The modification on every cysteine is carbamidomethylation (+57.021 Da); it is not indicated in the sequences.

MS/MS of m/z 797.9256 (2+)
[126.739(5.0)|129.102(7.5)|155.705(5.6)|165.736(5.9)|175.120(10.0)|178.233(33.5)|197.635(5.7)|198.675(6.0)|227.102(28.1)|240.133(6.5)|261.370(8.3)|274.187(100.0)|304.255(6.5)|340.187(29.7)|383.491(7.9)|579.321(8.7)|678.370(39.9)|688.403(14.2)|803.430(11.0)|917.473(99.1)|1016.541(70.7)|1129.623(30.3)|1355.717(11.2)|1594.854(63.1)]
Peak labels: 175.120 (y1), 274.187 (y2), 688.403 (y6), 803.430 (y7), 917.473 (y8), 1016.541 (y9), 1129.623 (y10), 1355.717 (y12), 240.133 (b2), 579.321 (b5), 1594.854 (parent), 227.102 (internal PE), 340.187 (internal PEL)
Top candidate: (-18.01)-EKPELVNDSVIDVR
Confidence: 0.70
Other contenders: another sequence or form (confidence 0.30)
Measured neutral mass: 1593.837 Da

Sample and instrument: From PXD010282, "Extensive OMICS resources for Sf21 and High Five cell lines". Species in the dataset: Spodoptera frugiperda and Trichoplusia ni. Sample conditions: strain: High Five; material: cells; extract: tryptic peptides, high pH reversed-phase prefractionated; method: MaxQuant Andromeda peak list, HCD FTMS. Proteins were subjected to digestion with trypsin. Peaks come from MaxQuant's processed lists, in which most multiply charged fragments are given as 1+.